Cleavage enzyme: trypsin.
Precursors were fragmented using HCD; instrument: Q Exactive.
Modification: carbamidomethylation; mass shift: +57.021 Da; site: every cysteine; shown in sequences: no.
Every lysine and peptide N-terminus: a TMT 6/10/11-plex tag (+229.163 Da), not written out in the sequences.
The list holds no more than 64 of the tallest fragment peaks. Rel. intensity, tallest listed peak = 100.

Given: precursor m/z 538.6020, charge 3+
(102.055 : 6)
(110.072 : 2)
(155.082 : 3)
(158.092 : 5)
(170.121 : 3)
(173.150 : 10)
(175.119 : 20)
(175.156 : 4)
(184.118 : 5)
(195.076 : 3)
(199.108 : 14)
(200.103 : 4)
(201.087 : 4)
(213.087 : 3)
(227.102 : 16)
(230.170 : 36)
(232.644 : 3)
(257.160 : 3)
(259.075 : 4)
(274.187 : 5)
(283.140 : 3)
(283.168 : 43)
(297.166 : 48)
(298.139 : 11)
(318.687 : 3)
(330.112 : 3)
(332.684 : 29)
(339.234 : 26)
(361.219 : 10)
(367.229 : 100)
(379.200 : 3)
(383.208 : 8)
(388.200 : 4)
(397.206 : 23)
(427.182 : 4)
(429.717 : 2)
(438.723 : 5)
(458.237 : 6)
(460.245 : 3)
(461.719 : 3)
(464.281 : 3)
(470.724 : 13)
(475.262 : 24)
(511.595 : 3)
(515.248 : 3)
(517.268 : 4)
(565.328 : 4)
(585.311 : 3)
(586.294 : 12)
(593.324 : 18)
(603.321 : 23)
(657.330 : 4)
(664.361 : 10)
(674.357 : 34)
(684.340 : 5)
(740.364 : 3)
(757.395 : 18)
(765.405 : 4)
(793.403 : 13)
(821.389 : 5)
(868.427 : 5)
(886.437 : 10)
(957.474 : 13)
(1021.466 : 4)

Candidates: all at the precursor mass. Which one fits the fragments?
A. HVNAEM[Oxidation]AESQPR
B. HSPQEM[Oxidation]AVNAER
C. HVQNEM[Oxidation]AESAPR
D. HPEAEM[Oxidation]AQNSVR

Option D: HPEAEM[Oxidation]AQNSVR. Ion types: b and y; matched: 3 for A, 3 for B, 3 for C and 19 for D.

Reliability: 0.99
Peak assignments:
immonium E 102.055
immonium H 110.072
y1-NH3 158.092
y1 175.119
b1++ 184.118
internal-PE-CO 199.108
internal-AQ 200.103
internal-EA 201.087
internal-PE 227.102
intact tag 230.170
b2++ 232.644
y2-NH3 257.160
y2 274.187
b3++ 297.166
internal-PEA 298.139
b4++ 332.684
a1 339.234
y3 361.219
b1 367.229
b5-H2O++ 388.200
b5++ 397.206
internal-PEAE 427.182
y4-NH3 458.237
b6-H2O++ 461.719
b2 464.281
b6++ 470.724
y4 475.262
precursor-CH4SO+++ 517.268
a3 565.328
y5-H2O 585.311
y5-NH3 586.294
b3 593.324
y5 603.321
y6-NH3 657.330
b4 664.361
y6 674.357
y7-CH4SO 757.395
a5 765.405
b5 793.403
y7 821.389
y8-CH4SO 886.437
y9-CH4SO 957.474
y9 1021.466